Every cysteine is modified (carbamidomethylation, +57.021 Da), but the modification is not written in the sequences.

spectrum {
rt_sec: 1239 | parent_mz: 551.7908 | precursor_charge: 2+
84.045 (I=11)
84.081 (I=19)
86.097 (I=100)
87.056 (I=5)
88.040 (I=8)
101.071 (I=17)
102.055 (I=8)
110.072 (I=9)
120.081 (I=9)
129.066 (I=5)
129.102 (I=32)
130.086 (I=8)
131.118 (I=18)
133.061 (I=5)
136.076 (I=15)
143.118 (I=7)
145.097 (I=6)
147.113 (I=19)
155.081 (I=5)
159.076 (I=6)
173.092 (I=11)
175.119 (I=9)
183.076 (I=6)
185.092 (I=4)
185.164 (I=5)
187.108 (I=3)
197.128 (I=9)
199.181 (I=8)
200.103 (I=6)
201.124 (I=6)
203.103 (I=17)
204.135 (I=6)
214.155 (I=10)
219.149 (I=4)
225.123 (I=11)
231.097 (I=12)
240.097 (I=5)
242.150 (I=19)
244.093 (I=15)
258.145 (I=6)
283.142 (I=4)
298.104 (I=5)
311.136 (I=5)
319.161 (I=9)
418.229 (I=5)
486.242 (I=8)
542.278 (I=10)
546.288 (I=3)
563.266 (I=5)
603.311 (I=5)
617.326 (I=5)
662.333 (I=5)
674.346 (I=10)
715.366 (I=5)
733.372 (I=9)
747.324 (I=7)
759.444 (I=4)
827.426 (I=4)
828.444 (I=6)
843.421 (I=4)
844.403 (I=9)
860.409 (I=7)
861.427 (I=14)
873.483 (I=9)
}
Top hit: LQQAVDEATK
Match probability: 0.99
Modified residues: none
Chemical formula: C46H79N13O18
Calculated mass: 1101.5666 Da
Precursor error: +0.4 ppm
Cleavages seen: 5 of 9
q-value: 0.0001
Neutral mass: 1101.567 Da
Residues the ladder does not order: L1-Q2, D6-T9
Peak assignments: Imm-E-H2O (84.045), Imm-K-NH3 (84.081), Imm-L/I (86.097), Imm-D (88.040), Imm-Q (101.071), Imm-E (102.055), y1-H2O (129.102), y1-NH3 (130.086), y1 (147.113), a2 (214.155), b2-NH3 (225.123), b2 (242.150), y9-H2O^2+ (486.242), y5 (563.266), y6 (662.333), y7-H2O (715.366), y7 (733.372), y8-H2O (843.421), y8-NH3 (844.403), y8 (861.427)

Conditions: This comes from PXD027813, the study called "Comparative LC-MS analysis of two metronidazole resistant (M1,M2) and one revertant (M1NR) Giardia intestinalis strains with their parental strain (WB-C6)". The sample was prepared from Giardia lamblia ATCC 50803. The digest was prepared with trypsin. Data were collected with HCD fragmentation on Q Exactive Plus.